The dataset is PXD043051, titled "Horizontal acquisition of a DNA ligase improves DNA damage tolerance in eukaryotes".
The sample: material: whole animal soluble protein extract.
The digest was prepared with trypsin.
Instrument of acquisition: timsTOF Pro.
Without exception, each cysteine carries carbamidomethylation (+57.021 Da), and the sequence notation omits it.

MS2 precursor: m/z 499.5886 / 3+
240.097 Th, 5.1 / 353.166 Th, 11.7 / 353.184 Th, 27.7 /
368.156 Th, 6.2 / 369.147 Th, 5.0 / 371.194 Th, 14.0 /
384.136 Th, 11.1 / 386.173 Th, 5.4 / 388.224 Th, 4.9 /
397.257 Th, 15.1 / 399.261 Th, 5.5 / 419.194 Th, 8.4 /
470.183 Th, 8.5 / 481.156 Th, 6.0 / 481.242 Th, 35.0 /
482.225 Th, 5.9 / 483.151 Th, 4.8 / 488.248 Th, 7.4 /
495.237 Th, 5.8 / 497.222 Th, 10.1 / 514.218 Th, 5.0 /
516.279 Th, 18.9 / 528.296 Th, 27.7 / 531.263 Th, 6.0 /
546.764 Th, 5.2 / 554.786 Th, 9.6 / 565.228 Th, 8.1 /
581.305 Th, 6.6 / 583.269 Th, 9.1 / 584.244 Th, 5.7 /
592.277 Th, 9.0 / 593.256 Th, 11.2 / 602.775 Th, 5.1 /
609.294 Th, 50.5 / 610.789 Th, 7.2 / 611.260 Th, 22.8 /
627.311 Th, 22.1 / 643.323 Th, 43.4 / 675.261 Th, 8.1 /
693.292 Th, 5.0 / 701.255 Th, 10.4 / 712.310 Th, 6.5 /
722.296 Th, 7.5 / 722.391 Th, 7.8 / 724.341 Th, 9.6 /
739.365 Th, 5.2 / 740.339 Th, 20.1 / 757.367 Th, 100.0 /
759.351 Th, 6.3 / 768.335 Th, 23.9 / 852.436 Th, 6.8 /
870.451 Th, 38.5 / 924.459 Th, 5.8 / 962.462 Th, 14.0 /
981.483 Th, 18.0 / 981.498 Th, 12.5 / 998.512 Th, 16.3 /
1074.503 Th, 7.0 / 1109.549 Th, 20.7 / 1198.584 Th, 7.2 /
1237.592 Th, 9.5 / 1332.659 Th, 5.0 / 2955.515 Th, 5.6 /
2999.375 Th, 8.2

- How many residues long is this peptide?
  Residue count: 12.

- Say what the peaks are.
  353.184 -> b3-H2O | 371.194 -> b3 | 384.136 -> internal DMH | 397.257 -> y3 | 481.242 -> b4-H2O | 482.225 -> b4-NH3 | 497.222 -> internal DMHI | 528.296 -> y4 | 554.786 -> y9-H2O++ | 609.294 -> b5-H2O | 627.311 -> b5 | 643.323 -> y5 | 722.391 -> b6-H2O | 740.339 -> y6-NH3 | 757.367 -> y6 | 852.436 -> y7-H2O | 870.451 -> y7 | 981.483 -> y8-NH3 | 998.512 -> y8 | 1109.549 -> y9-NH3 | 1237.592 -> y10-H2O

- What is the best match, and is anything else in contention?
  QLEQQLNDMHIK (almost certain)

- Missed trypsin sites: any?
  Zero.

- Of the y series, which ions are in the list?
  y3, y4, y5, y6, y7 and y8.

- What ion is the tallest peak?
  The peak at m/z 757.367 is y6: the last 6 residues (NDMHIK), charge 1+.